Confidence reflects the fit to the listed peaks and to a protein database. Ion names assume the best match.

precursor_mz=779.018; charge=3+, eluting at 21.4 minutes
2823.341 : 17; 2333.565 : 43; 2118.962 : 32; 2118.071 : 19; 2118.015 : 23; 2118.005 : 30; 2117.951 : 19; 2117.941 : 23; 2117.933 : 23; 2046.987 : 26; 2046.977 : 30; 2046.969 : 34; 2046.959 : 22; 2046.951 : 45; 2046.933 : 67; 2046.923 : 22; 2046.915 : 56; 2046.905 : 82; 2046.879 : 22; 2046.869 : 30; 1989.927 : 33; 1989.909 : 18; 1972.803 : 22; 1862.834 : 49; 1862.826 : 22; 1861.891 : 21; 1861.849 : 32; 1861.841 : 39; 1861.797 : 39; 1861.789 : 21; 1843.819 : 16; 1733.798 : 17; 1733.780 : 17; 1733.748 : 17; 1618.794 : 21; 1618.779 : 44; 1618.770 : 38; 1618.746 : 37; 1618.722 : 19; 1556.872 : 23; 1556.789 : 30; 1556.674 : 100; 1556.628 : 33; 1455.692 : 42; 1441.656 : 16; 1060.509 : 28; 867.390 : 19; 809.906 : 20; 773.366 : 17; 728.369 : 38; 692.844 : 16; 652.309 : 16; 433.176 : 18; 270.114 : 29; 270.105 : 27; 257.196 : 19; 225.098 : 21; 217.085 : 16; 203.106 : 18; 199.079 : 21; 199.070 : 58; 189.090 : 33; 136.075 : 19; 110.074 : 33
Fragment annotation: 652.309 (y6); 692.844 (y12 2+); 1455.692 (y13); 728.369 (y13 2+); 1618.770 (y14); 809.906 (y14 2+); 1733.780 (y15); 867.390 (y15 2+); 1862.834 (y16); 2118.962 (y19); 217.085 (b2); 1972.803 (y17-H2O); 199.070 (b2-H2O); 270.105 (b3-H2O); 189.090 (a2); 773.366 (precursor-NH3 3+); 136.075 (Imm-Y)
Shortlist: {"DTAGQEDYAAIRDNYFRSGEG": "90%"}
PTMs: none | Theoretical neutral mass: 2334.0149 Da | Bonds covered: 7 of 20 | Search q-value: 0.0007 | Precursor neutral mass: 2334.032 Da | Residues whose order the peaks leave open: D1-T2, A3-Q5, A10-Y15, F16-G21

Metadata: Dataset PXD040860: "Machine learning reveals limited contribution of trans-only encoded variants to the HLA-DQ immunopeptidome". The sample comes from Homo sapiens. Sample details: run type: fraction series; strain: IHW09063; material: HLA-homozygous B lymphoblastoid cells; medium: RPMI with 15% fetal bovine serum and sodium pyruvate; extract: HLA-DQ-bound peptides (SPVL3 antibody affinity eluate); fraction: RP-HPLC fraction 21. The spectra come from peptides that were not subjected to protease digestion. Note that the instrument was TripleTOF 5600.